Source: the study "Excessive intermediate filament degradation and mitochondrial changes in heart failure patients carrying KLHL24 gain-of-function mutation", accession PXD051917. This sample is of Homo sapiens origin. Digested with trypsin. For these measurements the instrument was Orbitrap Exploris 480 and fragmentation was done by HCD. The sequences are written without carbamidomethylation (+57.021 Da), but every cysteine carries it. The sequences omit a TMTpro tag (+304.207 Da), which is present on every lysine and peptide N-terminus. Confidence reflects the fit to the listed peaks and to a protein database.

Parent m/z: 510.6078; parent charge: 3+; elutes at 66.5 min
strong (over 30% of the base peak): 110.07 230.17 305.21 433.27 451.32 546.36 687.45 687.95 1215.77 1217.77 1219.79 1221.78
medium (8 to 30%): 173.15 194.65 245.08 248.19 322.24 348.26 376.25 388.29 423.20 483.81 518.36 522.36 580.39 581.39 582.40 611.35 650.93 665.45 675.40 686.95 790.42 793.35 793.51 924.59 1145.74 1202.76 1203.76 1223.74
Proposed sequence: AGLEDECK [99%]
Modifications: only the fixed ones
Chemical formula: C52[13C]14H110N12[15N]4O22S
Cleavages seen: 7 of 7
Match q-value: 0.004
Organism: Homo sapiens
Measured neutral mass: 1528.802 Da
Order taken from the database: none
Fragment ions: y(1) = 451.32; y(2) = 611.35; b(1) = 376.25; b(2) = 433.27; b(3) = 546.36; b(4) = 675.40; b(5) = 790.42; a(1) = 348.26; a(3) = 518.36; whole tag = 305.21